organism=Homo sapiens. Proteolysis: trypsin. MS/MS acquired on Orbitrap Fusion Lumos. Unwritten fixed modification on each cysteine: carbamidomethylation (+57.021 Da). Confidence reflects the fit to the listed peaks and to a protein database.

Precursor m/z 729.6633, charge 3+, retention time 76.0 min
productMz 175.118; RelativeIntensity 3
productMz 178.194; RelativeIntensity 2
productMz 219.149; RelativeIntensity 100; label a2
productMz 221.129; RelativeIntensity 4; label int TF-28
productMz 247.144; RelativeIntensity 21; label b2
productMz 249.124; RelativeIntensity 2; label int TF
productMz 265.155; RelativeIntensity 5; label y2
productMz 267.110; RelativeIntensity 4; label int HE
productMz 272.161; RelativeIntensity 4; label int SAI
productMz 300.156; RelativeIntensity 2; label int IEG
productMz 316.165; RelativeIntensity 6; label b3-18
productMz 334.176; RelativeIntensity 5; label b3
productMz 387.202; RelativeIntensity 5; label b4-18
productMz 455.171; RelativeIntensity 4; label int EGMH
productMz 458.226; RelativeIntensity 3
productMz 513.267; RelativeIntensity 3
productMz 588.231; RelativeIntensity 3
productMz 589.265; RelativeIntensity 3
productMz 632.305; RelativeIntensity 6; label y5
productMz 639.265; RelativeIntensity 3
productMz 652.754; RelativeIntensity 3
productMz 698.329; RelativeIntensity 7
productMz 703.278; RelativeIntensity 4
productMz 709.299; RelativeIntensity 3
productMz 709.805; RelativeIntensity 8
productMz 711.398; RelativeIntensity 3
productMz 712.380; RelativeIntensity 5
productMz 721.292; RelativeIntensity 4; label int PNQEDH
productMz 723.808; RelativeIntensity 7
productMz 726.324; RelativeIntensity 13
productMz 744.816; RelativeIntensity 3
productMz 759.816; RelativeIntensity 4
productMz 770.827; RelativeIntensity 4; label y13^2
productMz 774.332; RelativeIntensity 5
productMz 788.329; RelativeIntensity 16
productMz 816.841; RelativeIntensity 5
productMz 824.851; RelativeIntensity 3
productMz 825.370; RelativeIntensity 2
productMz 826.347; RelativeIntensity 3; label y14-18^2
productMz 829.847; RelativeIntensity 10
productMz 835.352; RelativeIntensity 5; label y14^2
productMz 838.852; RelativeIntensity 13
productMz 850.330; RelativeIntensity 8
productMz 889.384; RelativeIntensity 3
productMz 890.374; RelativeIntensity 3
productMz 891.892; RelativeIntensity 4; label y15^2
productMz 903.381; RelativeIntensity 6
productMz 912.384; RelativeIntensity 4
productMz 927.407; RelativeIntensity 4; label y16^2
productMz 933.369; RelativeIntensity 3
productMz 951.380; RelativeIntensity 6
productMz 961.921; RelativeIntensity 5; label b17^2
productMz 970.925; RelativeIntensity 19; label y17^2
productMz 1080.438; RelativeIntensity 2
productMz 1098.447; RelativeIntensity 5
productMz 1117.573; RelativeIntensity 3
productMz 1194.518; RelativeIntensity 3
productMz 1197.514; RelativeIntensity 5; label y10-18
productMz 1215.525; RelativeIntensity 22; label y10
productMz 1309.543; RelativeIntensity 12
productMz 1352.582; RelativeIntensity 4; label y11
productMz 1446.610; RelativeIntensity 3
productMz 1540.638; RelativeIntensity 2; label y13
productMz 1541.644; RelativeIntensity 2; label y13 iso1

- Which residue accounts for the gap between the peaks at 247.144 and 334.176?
  The observed gap, 87.032, agrees with the residue mass of serine (S), 87.032.

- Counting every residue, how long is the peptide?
  Residue count: 19.

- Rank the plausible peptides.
  FVSAIEGMHPNQEDHETFV - very high

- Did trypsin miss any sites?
  Count: 0.

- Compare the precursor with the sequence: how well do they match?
  Error in ppm: -2.6 (calculated m/z 729.6652).

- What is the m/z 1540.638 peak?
  m/z 1540.638, ion y13, the last 13 residues (GMHPNQEDHETFV), charge 1+.

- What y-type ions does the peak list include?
  y2, y5, y10, y11, y13, y14, y15, y16 and y17.